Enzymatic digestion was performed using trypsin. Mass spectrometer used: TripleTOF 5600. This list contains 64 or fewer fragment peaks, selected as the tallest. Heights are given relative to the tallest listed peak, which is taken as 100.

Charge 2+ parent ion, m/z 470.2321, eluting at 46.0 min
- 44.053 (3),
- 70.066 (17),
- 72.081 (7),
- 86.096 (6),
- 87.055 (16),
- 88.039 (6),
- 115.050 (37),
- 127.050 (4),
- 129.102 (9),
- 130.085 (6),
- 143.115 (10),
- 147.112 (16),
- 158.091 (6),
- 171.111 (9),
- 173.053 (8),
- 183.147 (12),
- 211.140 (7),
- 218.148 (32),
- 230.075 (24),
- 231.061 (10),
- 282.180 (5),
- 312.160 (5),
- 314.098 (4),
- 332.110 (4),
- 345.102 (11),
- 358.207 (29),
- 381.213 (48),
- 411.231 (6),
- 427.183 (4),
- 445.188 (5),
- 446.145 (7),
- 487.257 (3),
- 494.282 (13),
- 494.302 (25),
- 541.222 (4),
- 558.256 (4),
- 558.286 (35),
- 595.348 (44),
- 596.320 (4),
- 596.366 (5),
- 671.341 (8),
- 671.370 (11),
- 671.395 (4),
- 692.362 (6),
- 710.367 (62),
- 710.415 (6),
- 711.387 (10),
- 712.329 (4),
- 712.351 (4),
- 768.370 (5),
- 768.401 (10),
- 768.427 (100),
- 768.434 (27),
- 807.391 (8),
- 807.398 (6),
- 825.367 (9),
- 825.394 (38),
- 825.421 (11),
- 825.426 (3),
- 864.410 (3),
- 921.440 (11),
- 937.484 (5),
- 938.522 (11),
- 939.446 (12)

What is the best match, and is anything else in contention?
GGDDTLYAK
Posterior probability: 99%

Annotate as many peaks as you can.
- y1, 147.112
- y2, 218.148
- y3, 381.213
- y4, 494.302
- y5, 595.348
- y6, 710.367
- y7, 825.394
- b2, 115.050
- b3, 230.075
- b4, 345.102
- b5, 446.145
- y1-H2O, 129.102
- y1-NH3, 130.085
- y6-H2O, 692.362
- y7-H2O, 807.391
- y8-H2O, 864.410
- b6-H2O, 541.222
- a2, 87.055
- precursor, 939.446
- internal GD, 173.053
- internal DD, 231.061
- internal DDT-H2O, 314.098
- internal DDT, 332.110
- internal DDTL, 445.188
- imm L/I, 86.096
- imm D, 88.039
Probable second peptide in the scan: VAPLAEPNK, charge 2, m/z 469.78; its peaks: b2 171.111, y3 358.207, y5 558.286, y6 671.370, y7 768.427